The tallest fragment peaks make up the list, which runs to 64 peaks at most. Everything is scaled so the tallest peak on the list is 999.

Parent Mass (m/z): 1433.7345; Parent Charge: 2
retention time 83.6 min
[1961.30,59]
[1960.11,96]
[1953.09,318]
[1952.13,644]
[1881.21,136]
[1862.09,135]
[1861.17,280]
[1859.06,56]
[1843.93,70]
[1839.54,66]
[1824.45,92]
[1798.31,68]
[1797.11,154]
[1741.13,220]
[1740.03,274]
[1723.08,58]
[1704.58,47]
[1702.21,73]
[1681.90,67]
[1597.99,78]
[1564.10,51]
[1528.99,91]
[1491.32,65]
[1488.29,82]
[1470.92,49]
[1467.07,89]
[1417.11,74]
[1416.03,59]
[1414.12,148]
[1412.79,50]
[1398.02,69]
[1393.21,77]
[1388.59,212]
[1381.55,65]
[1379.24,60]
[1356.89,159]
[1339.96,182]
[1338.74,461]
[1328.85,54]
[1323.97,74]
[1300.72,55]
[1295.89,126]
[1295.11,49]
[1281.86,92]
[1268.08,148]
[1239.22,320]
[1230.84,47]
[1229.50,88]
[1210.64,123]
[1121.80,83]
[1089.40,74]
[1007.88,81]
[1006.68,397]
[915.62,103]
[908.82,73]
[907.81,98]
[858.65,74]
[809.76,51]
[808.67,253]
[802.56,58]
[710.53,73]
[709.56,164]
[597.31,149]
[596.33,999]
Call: (+57.02)-GYLGPEQLPDC(+57.02)LKGC(+57.02)DVVVIPAGVPR [55%]; alternatively GYLGPE(+57.02)QLPDC(+57.02)LKGC(+57.02)DVVVIPAGVPR [10%]
Positional isomers that this scan does not fully resolve.
Observed mass: 2865.454 Da
Labelled peaks, assuming the first: 596.33 [y_6] | 597.31 [y_6+i] | 709.56 [y_7] | 710.53 [y_7+i] | 802.56 [b_7] | 808.67 [y_8] | 809.76 [y_8+i] | 907.81 [y_9] | 908.82 [y_9+i] | 915.62 [b_8] | 1006.68 [y_10] | 1007.88 [y_10+i] | 1121.80 [y_11] | 1281.86 [y_12] | 1338.74 [y_13] | 1467.07 [y_14] | 1528.99 [b_13] | 1723.08 [y_16-NH3] | 1740.03 [y_16] | 1741.13 [y_16+i] | 1843.93 [b_16-NH3] | 1861.17 [b_16] | 1862.09 [b_16+i] | 1952.13 [y_18] | 1953.09 [y_18+i] | 1960.11 [b_17] | 1961.30 [b_17+i]

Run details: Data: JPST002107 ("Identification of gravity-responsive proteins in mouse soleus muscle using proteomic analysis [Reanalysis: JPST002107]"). The biological source of the sample is Mus musculus. Proteins were subjected to digestion with trypsin. For these measurements the instrument was LTQ Orbitrap Elite and fragmentation was done by CID. Fragment tolerance: 0.5 m/z.